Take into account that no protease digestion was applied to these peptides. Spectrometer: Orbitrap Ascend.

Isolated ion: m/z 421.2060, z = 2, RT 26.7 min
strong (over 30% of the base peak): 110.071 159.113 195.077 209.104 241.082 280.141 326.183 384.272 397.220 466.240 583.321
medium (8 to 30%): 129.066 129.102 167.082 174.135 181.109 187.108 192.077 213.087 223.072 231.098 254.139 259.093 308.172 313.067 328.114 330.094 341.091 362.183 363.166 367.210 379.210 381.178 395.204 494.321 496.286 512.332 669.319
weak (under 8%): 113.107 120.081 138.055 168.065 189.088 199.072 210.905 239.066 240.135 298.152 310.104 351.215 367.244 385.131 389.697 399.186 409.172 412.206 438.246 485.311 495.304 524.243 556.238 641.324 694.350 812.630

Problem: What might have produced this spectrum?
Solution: EESVAHAV (high)

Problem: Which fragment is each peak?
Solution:
m/z 110.071: Imm-H
m/z 231.098: a2
m/z 241.082: b2-H2O
m/z 259.093: b2
m/z 280.141: int(AHA)
m/z 308.172: y3-H2O
m/z 326.183: y3
m/z 328.114: b3-H2O
m/z 379.210: y4-H2O
m/z 395.204: int(SVAH)
m/z 397.220: y4
m/z 412.206: precursor-H2O 2+
m/z 496.286: y5
m/z 583.321: y6
m/z 694.350: y7-H2O

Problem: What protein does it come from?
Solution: Multiple epidermal growth factor-like domains protein 8 (MEGF8, Q7Z7M0), residues 1839 to 1846.